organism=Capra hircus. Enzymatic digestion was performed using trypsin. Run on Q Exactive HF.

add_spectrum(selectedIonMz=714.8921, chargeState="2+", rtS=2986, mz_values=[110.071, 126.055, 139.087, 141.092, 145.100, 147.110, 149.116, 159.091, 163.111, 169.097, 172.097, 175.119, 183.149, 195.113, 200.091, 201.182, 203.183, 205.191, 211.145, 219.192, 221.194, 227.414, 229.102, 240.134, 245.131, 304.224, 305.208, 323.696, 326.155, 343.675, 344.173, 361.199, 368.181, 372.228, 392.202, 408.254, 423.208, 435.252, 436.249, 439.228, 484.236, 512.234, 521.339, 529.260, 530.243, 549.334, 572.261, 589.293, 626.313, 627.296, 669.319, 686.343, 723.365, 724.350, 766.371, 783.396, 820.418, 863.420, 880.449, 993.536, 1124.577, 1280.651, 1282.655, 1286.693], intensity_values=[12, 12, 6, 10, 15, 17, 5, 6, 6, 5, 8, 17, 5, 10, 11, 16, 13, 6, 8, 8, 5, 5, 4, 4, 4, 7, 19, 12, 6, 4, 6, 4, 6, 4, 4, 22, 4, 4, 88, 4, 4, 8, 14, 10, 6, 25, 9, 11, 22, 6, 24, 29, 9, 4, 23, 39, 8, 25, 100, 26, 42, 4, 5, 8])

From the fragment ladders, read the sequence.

The neutral mass calculated from the precursor m/z 714.8921 and charge 2+ is 1427.770 Da.

Series: y; read from: C-terminus; start: water plus a proton (19.018):
y1 175.119: +156.101 = R
y2 361.199: +186.080 = W
y4 589.293: +228.094 = a gap that may be D + L/I, or E + V, or M + P, or N + N (this step gives no order)
y5 686.343: +97.050 = P
y6 783.396: +97.053 = P
y7 880.449: +97.053 = P
y8 993.536: +113.087 = L/I
Final y -> MH+: 435.24 = M with the terminal +304.21

b series, N-terminal end first, starting from the mass of a proton (1.007):
b1 436.249: +435.242 = M with the terminal +304.21
b2 549.334: +113.085 = L/I

Result: [iTRAQ8plex]-MLPPP{228.094}WR, incomplete where a mass is shown. Each L may be isoleucine.

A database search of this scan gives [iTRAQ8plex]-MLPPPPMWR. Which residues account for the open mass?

The gap of 228.094 is PM, calculated 228.093.
The whole peptide comes to 1427.772 Da, against 1427.770 measured.

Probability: 0.99
Ions assigned: 175.12: y1+; 361.20: y2+; 589.29: y4+; 686.34: y5+; 343.68: y5++; 783.40: y6+; 392.20: y6++; 880.45: y7+; 993.54: y8+; 436.25: b1+; 549.33: b2+; 344.17: y2-NH3+; 572.26: y4-NH3+; 669.32: y5-NH3+; 766.37: y6-NH3+; 863.42: y7-NH3+; 408.25: a1+; 521.34: a2+; 183.15: int(LP-CO); 195.11: int(PP); 211.15: int(LP); 229.10: int(PM); 326.16: int(PPM); 423.21: int(PPPM); 512.23: int(PPMW); 159.09: imm(W)